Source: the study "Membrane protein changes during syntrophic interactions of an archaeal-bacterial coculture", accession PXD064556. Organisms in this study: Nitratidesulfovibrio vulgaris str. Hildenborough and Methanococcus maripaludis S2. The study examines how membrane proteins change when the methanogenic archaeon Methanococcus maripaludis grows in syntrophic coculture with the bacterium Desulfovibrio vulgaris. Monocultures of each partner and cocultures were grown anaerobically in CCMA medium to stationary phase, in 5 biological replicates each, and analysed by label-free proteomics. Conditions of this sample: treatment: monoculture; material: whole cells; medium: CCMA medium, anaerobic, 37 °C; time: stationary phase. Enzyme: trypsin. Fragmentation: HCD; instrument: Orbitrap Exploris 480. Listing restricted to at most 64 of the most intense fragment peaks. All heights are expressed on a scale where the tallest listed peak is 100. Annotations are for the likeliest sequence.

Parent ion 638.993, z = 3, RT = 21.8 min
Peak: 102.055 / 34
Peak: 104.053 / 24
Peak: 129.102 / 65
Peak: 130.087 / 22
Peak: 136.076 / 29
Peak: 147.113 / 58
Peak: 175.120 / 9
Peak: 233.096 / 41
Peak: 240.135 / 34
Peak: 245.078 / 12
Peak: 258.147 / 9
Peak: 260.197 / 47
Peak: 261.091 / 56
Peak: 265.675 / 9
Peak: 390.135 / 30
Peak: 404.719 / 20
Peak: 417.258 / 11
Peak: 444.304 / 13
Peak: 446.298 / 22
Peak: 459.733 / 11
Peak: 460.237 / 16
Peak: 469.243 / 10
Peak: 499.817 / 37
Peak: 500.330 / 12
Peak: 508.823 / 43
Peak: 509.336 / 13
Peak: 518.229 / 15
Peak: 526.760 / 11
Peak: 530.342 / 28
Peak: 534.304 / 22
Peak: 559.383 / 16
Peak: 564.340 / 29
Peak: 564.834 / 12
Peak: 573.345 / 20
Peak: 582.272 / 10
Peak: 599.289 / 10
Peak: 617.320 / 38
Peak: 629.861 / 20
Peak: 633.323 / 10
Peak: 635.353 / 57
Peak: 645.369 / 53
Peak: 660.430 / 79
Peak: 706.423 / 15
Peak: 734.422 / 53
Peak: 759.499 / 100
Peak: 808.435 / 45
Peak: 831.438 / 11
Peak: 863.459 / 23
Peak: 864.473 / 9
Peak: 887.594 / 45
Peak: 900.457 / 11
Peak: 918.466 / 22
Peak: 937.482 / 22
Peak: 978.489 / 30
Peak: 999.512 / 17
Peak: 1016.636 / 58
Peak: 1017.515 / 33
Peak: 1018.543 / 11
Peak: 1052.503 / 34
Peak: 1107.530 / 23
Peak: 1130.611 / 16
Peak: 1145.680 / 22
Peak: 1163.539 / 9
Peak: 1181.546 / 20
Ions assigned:
y1+ +R 175.120
y3+ +NK 417.258
y4+ +L 530.342
y4++ 265.675
y5+ +D 645.369
y6+ +Y 808.435
y6++ 404.719
y7+ +E 937.482
y7++ 469.243
y8+ +D 1052.503
y8++ 526.760
y9+ +E 1181.546
b4+ 534.304
b5+ +T 635.353
b6+ +V 734.422
b7+ +E 863.459
b8+ +D 978.489
b9+ +E 1107.530
y7-H2O++ 460.237
y9-H2O+ 1163.539
y9-H2O++ 582.272
a6+ 706.423
parent-NH3+++ 633.323
imm. E 102.055
imm. Y 136.076
Peptide call: RYTLTVEDEYDLNKR
Posterior probability: 0.99
Alternatives: none close
Mods: none; Calculated monoisotopic mass: 1913.9483 Da; Explained intensity: 34%; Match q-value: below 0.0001; Protein match: Zn-finger, ZPR1 type:Zn-finger, ZPR1-related type (MMP1446, Q6LXA6); Protein positions: 61-75; Protein's organism: Methanococcus maripaludis; Residues the ladder does not order: R1-L4, N13-K14
Probably mixed in: MEEKVTLSVIK, 2+, precursor 638.87. Ions: y1+ 147.113, y2+ 260.197, b2+ 261.091, b3+ 390.135, y4+ 446.298, b4+ 518.229, y5+ 559.383, y6+ 660.430, y7+ 759.499, y8+ 887.594, b8+ 918.466, y9+ 1016.636, b10+ 1130.611, y10+ 1145.680